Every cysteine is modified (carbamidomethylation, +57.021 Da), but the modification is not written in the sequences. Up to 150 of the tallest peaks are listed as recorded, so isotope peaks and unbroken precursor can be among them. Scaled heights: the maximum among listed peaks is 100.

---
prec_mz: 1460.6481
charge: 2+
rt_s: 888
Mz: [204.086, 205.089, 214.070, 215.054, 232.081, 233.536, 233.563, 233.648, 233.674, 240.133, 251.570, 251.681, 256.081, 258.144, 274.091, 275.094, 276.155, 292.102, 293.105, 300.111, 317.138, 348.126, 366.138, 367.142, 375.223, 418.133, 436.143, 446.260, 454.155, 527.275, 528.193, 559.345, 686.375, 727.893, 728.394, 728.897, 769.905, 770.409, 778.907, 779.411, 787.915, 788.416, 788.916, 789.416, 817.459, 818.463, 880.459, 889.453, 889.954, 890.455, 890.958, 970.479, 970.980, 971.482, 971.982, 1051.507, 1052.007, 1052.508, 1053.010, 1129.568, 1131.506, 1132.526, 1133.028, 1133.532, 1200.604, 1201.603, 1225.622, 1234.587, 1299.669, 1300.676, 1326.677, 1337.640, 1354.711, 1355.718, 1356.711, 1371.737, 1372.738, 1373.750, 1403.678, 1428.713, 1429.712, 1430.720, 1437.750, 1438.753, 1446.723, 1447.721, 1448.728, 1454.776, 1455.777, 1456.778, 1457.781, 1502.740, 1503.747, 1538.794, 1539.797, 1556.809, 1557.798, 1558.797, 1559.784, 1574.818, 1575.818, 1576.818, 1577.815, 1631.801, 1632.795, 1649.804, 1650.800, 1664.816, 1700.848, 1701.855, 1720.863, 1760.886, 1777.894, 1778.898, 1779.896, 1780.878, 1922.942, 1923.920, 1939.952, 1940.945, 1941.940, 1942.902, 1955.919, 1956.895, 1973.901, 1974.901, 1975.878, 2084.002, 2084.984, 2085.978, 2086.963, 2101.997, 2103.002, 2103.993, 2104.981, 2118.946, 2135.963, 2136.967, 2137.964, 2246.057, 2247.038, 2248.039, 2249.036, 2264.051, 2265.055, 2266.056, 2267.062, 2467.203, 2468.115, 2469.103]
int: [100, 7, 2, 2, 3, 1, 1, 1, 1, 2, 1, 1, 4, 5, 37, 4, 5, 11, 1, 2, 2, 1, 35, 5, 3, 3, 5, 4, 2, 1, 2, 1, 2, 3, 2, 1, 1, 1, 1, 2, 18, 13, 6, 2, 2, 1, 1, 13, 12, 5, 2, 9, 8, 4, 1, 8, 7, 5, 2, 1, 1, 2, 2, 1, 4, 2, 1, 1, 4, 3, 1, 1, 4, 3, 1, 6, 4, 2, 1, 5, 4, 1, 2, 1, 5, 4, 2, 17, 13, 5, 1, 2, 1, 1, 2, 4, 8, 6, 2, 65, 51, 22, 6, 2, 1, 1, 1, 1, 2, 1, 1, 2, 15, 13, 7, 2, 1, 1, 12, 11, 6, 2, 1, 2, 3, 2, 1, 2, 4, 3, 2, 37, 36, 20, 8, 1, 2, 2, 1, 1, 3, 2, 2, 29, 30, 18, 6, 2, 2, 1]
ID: CRPINATLAVEK, glycosylated (about 1549 Da of glycan, composition uncertain)
Chance of being right: 90%
Measured neutral mass: 2919.282 Da
Interpreted peaks: 276.155 y2 | 375.223 y3 | 446.260 y4 | 559.345 y5 | 317.138 b2 | 527.275 b4 | 1225.622 b11 | 258.144 y2-H2O | 300.111 b2-NH3 | 204.086 HexNAc | 274.091 NeuAc-H2O | 292.102 NeuAc | 366.138 HexHexNAc | 528.193 Hex2HexNAc | 686.375 Y0 2+ | 787.915 Y1 2+ | 889.453 Y2 2+ | 970.479 Y3 2+ | 1051.507 Y4 2+ | 1132.526 Y5 2+ | 1371.737 Y0 | 1574.818 Y1 | 1777.894 Y2 | 1939.952 Y3 | 2101.997 Y4 | 2264.051 Y5 | 205.089 HexNAc 13C | 275.094 NeuAc-H2O 13C | 293.105 NeuAc 13C | 367.142 HexHexNAc 13C | 788.416 Y1 2+ 13C | 788.916 Y1 2+ 13C2 | 789.416 Y1 2+ 13C3 | 889.954 Y2 2+ 13C | 890.455 Y2 2+ 13C2 | 890.958 Y2 2+ 13C3 | 970.980 Y3 2+ 13C | 971.482 Y3 2+ 13C2 | 971.982 Y3 2+ 13C3 | 1052.007 Y4 2+ 13C | 1052.508 Y4 2+ 13C2 | 1053.010 Y4 2+ 13C3 | 1133.028 Y5 2+ 13C | 1133.532 Y5 2+ 13C2 | 1372.738 Y0 13C | 1373.750 Y0 13C2 | 1575.818 Y1 13C | 1576.818 Y1 13C2 | 1577.815 Y1 13C3 | 1778.898 Y2 13C | 1779.896 Y2 13C2 | 1940.945 Y3 13C | 1941.940 Y3 13C2 | 2103.002 Y4 13C | 2103.993 Y4 13C2 | 2104.981 Y4 13C3 | 2265.055 Y5 13C | 2266.056 Y5 13C2 | 2267.062 Y5 13C3

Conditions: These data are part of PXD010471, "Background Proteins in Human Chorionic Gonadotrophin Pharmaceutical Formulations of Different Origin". Sampled organism(s): Homo sapiens. The sample was digested using trypsin. Recorded with HCD fragmentation (instrument: Q Exactive).